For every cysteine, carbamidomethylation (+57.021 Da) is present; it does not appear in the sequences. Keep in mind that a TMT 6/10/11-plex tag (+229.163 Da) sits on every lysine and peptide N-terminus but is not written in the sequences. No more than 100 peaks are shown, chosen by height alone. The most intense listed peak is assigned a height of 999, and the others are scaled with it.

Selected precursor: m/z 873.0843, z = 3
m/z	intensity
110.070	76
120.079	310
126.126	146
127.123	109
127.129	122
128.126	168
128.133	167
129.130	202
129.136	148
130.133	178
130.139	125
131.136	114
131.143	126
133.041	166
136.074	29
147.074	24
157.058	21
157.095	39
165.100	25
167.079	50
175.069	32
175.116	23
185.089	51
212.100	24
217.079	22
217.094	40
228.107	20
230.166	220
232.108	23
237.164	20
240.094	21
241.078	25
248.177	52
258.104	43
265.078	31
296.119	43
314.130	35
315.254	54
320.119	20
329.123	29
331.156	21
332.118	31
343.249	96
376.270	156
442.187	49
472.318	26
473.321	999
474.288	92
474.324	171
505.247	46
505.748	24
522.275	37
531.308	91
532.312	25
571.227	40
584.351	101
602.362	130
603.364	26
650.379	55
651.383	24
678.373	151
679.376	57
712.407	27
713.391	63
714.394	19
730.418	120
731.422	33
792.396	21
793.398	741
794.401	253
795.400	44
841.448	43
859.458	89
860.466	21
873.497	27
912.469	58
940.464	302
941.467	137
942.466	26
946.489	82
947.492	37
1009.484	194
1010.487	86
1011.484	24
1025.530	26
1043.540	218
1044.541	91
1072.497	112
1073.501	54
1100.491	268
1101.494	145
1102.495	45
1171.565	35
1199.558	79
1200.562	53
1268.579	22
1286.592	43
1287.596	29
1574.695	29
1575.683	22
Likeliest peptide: IMGFDFCVSSSNPSEQEPK, probability 99%
PTMs: only the fixed ones
Chemical formula: C108[13C]8H179N25[15N]2O37S2
Theoretical neutral mass: 2616.2606 Da
Error: -11.3 ppm
Explained intensity: 90%
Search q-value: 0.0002
Taxon: Mus musculus
Observed mass: 2616.231 Da
Peak annotations: 120.08 imm(F), 126.13 reporter ion, 127.12 reporter ion, 127.13 reporter ion, 128.13 reporter ion, 128.13 reporter ion, 129.13 reporter ion, 129.14 reporter ion, 130.13 reporter ion, 130.14 reporter ion, 131.14 reporter ion, 131.14 reporter ion, 133.04 imm(C(cam)), 147.07 internal-SS-CO, 157.06 internal-SS-H2O, 157.10 internal-PS-CO, 167.08 internal-PS-H2O, 175.07 internal-SS, 185.09 internal-PS, 212.10 internal-NP, 217.08 internal-SE, 230.17 whole tag, 237.16 y2++, 240.09 internal-EQ-H2O, 258.10 internal-EQ, 296.12 internal-PSE-H2O, 314.13 internal-PSE, 315.25 a1+, 320.12 internal-GFD, 343.25 b1+, 376.27 y1+, 442.19 internal-PSEQ, 473.32 y2+, 474.29 b2+, 474.32 y2+ isotope, 522.28 y7++, 531.31 b3+, 532.31 b3+ isotope, 571.23 internal-PSEQE, 584.35 y3-H2O+, 602.36 y3+, 603.36 y3+ isotope, 650.38 a4+, 651.38 a4+ isotope, 678.37 b4+, 679.38 b4+ isotope, 712.41 y4-H2O+, 713.39 y4-NH3+, 714.39 y4-NH3+ isotope, 730.42 y4+, 731.42 y4+ isotope, 793.40 b5+, 794.40 b5+ isotope, 795.40 b5+ 2nd isotope, 841.45 y5-H2O+, 859.46 y5+, 860.47 y5+ isotope, 912.47 a6+, 940.46 b6+, 941.47 b6+ isotope, 942.47 b6+ 2nd isotope, 946.49 y6+, 947.49 y6+ isotope, 1025.53 y7-H2O+, 1043.54 y7+, 1044.54 y7+ isotope, 1072.50 a7+, 1073.50 a7+ isotope, 1100.49 b7+, 1101.49 b7+ isotope, 1102.50 b7+ 2nd isotope, 1171.57 a8+, 1199.56 b8+, 1200.56 b8+ isotope, 1268.58 b9-H2O+, 1286.59 b9+, 1287.60 b9+ isotope, 1574.70 b12+

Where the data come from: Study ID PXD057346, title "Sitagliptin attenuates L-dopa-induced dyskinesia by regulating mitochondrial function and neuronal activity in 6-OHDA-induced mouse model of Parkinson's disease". Source organism: Mus musculus. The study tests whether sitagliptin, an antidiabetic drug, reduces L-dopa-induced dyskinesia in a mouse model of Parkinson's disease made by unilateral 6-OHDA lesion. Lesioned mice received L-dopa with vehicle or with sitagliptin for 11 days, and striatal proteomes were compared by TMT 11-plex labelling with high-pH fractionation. The sample: run type: fraction series; material: striatum; mixed conditions: vehicle + L-dopa and sitagliptin + L-dopa; fraction: fraction 07. Peptides were produced with trypsin as the protease. The instrument in this experiment was Orbitrap Exploris 240; ions were fragmented by HCD.